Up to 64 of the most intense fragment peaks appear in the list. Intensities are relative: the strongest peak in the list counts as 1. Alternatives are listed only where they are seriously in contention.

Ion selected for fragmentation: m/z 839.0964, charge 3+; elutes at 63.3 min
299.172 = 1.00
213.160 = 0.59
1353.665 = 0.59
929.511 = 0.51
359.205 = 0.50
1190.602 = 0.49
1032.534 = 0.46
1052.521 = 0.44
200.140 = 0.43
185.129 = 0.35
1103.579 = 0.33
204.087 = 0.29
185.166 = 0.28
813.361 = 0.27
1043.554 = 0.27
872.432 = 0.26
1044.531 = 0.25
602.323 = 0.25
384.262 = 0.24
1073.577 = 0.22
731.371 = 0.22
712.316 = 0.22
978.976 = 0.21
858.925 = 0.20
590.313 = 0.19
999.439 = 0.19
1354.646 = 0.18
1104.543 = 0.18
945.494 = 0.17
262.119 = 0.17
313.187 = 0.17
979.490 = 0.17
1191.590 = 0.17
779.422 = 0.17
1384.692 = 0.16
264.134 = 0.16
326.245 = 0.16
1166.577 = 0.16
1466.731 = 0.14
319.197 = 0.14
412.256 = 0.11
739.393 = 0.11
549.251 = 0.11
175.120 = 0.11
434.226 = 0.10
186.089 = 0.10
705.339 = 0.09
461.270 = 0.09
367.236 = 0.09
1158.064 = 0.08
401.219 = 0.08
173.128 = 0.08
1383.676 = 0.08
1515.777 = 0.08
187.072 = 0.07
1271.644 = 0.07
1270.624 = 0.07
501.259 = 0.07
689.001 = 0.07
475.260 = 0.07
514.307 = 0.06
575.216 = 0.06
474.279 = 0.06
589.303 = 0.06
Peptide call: LANIFNVNNMNNLNPNKENSLK
Chance of being right: 0.99
Other contenders: -
Mods: none | Molecular formula: C107H175N33O35S | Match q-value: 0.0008 | Protein match: FHA domain-containing protein (PF3D7_1419000, Q8ILR0) | Location: 476-497 | Protein's organism: Plasmodium falciparum
Fragment matches:
299.172 = 1.00 b3
213.160 = 0.59 unknown
1353.665 = 0.59 unknown
929.511 = 0.51 y8
359.205 = 0.50 unknown
1190.602 = 0.49 unknown
1032.534 = 0.46 unknown
1052.521 = 0.44 y18^2+
200.140 = 0.43 unknown
185.129 = 0.35 b2
1103.579 = 0.33 unknown
204.087 = 0.29 unknown
185.166 = 0.28 unknown
813.361 = 0.27 unknown
1043.554 = 0.27 y9
872.432 = 0.26 y15^2+
1044.531 = 0.25 unknown
602.323 = 0.25 unknown
384.262 = 0.24 a4
1073.577 = 0.22 unknown
731.371 = 0.22 unknown
712.316 = 0.22 unknown
978.976 = 0.21 y17^2+
858.925 = 0.20 unknown
590.313 = 0.19 y5
999.439 = 0.19 unknown
1354.646 = 0.18 unknown
1104.543 = 0.18 unknown
945.494 = 0.17 unknown
262.119 = 0.17 unknown
313.187 = 0.17 unknown
979.490 = 0.17 unknown
1191.590 = 0.17 unknown
779.422 = 0.17 unknown
1384.692 = 0.16 y12
264.134 = 0.16 unknown
326.245 = 0.16 unknown
1166.577 = 0.16 unknown
1466.731 = 0.14 unknown
319.197 = 0.14 unknown
412.256 = 0.11 b4
739.393 = 0.11 unknown
549.251 = 0.11 unknown
175.120 = 0.11 unknown
434.226 = 0.10 unknown
186.089 = 0.10 unknown
705.339 = 0.09 unknown
461.270 = 0.09 y4
367.236 = 0.09 unknown
1158.064 = 0.08 unknown
401.219 = 0.08 unknown
173.128 = 0.08 unknown
1383.676 = 0.08 unknown
1515.777 = 0.08 y13
187.072 = 0.07 unknown
1271.644 = 0.07 unknown
1270.624 = 0.07 unknown
501.259 = 0.07 unknown
689.001 = 0.07 unknown
475.260 = 0.07 unknown
514.307 = 0.06 unknown
575.216 = 0.06 unknown
474.279 = 0.06 unknown
589.303 = 0.06 unknown

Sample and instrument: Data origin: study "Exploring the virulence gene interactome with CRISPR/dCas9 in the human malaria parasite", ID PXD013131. Material from Plasmodium falciparum 3D7 was analysed. The study identifies proteins associated with var virulence gene regulatory elements in Plasmodium falciparum by targeting a tagged, catalytically inactive Cas9 to var promoters or introns, cross-linking, and immunoprecipitating chromatin for label-free proteomics. A non-targeted dCas9 strain served as background control, with replicate immunoprecipitations per strain. The sample: strain: 3D7. Digestion: trypsin. The measurements used Q Exactive HF-X as the mass spectrometer and HCD for fragmentation.